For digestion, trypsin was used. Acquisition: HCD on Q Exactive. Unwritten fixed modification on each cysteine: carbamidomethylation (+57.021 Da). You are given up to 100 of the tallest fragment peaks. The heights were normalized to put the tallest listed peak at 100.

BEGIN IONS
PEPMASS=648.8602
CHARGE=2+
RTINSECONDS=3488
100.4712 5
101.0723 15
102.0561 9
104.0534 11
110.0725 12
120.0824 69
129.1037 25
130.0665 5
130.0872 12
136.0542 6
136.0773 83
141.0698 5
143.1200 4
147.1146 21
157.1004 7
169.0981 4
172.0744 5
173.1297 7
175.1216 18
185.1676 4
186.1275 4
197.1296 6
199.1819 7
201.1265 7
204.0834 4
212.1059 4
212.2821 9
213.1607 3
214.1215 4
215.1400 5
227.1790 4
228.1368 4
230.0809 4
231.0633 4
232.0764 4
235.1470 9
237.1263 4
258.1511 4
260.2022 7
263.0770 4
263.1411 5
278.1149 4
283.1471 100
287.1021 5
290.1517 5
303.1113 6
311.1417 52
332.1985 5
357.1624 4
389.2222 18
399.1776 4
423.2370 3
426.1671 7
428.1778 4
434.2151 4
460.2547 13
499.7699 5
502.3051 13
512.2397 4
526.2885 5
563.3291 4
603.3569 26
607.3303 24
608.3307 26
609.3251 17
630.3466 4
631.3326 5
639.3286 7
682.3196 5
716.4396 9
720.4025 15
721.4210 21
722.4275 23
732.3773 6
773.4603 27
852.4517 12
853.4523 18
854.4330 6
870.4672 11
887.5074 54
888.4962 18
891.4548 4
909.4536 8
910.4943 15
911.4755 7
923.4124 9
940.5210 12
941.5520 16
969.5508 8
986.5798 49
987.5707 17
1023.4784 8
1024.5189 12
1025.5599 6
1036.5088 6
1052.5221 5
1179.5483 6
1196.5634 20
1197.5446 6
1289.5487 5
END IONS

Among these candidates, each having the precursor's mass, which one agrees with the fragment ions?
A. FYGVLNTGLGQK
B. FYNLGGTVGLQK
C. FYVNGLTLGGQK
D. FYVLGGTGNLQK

Answer: C
For the b and y ions, the match counts are 6 for A, 4 for B, 9 for C and 6 for D.

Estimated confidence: 0.99
Ion assignments:
101.0723  Q immonium
120.0824  F immonium
129.1037  y(1)-H2O
130.0872  y(1)-NH3
136.0773  Y immonium
147.1146  y(1)
172.0744  internal-NG
186.1275  internal-VN-CO
197.1296  internal-LT-H2O
214.1215  internal-VN
215.1400  internal-LT
228.1368  internal-LGG
235.1470  internal-YV-CO
258.1511  y(2)-NH3
263.1411  internal-YV
283.1471  a(2)
311.1417  b(2)
332.1985  y(3)
389.2222  y(4)
502.3051  y(5)
603.3569  y(6)
716.4396  y(7)
773.4603  y(8)
870.4672  y(9)-NH3
887.5074  y(9)
969.5508  y(10)-NH3
986.5798  y(10)